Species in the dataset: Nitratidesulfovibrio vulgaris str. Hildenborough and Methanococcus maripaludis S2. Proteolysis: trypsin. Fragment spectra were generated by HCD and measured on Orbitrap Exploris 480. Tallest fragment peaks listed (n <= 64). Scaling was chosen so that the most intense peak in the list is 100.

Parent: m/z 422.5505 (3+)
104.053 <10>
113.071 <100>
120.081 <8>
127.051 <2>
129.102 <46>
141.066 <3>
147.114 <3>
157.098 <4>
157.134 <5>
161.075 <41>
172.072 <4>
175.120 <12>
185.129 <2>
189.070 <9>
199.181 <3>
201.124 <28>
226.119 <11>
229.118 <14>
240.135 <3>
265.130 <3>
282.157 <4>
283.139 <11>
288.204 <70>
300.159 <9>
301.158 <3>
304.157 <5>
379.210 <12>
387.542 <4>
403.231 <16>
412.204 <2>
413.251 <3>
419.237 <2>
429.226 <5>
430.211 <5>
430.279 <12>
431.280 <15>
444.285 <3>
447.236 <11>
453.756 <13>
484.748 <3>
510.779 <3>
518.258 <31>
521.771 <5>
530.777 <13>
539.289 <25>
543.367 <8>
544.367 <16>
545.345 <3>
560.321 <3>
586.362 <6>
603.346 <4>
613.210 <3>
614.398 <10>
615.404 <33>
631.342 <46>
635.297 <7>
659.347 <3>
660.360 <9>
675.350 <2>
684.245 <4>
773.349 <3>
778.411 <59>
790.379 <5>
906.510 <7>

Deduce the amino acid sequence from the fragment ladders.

The neutral mass is 1264.630 Da for the 3+ precursor at m/z 422.5505.

y series, read from the C-terminus, beginning at water plus a proton (19.018):
y1 175.120: +156.102 = R
y2 288.204: +113.084 = L/I
y3 403.231: +115.027 = D
y4 518.258: +115.027 = D
y5 631.342: +113.084 = L/I
y6 778.411: +147.069 = F
y7 906.510: +128.099 = K
From the end of the y ladder to the whole peptide (MH+): 359.13 = an unresolved gap

b ions, from the N-terminus, starting at a proton (1.007):
b2 189.070: +188.063 = possibly G + M, or S + T
b? 635.297: +446.227 = an unresolved gap

Between the cleavages of b 189.070 and y 906.510, by the precursor mass: 171.06 = possibly G + N

These singly charged ions give only part of the sequence: (188.063 Da)(171.06 Da)KFLDDLR. L is written for L/I.

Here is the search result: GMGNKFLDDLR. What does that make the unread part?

The gap of 188.063 is GM, calculated 188.062.
The gap of 171.06 is GN, calculated 171.064.
Whole peptide: calculated 1264.623 Da, measured 1264.630.

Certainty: 99%
Peak annotations:
ion	m/z
imm M	104.05
imm F	120.08
a2	161.08
internal-GN	172.07
y1	175.12
b2	189.07
internal-LD-CO	201.12
internal-LD	229.12
y2	288.20
y3	403.23
internal-GNKF	447.24
y7++	453.76
y8++	510.78
y4	518.26
y9-NH3++	530.78
y9++	539.29
y5	631.34
b6	635.30
y6	778.41
y7	906.51